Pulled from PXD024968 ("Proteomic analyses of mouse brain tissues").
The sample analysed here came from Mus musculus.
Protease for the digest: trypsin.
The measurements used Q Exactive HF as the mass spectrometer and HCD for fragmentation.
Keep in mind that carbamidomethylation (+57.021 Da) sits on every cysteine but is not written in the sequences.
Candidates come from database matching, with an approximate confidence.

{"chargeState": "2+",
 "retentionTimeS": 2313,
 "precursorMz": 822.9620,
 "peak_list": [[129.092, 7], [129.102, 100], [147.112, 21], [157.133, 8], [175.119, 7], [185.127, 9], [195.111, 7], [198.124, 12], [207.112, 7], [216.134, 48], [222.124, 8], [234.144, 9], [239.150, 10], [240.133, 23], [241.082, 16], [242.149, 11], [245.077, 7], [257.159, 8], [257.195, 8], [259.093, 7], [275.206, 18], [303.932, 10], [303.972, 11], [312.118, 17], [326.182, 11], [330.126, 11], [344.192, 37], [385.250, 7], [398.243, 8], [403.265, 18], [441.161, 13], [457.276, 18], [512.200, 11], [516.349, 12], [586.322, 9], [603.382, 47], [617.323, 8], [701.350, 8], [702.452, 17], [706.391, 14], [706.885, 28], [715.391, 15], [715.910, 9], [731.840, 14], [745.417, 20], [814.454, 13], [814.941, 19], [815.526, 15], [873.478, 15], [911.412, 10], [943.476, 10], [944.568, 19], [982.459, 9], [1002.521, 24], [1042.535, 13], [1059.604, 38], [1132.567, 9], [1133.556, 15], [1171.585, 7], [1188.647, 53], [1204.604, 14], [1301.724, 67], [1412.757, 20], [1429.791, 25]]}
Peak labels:
y1-H2O	129.102
y1	147.112
b2-H2O	198.124
b2	216.134
int(QL)	242.149
int(ED)	245.077
int(KQ)	257.159
y2-H2O	257.195
y2	275.206
b3-H2O	326.182
b3	344.192
y3	403.265
b4	457.276
y4	516.349
b5	586.322
y5	603.382
b6	701.350
y6	702.452
y12-H2O++	706.391
y12-NH3++	706.885
y12++	715.391
precursor-NH3++	814.454
y7	815.526
b8	943.476
y8	944.568
b9	1042.535
y9	1059.604
y10	1188.647
y11	1301.724
y12-NH3	1412.757
y12	1429.791
ID: SKQLEDELVSLQKK
Posterior probability: 0.99
Next best: none
Modified residues: none | Molecular formula: C71H125N19O25 | Mass error: +0.0 ppm | Share of listed intensity explained: 66% | Bond coverage: 12 of 13 | Measured neutral mass: 1643.909 Da | Stretches of unproven order: S1-K2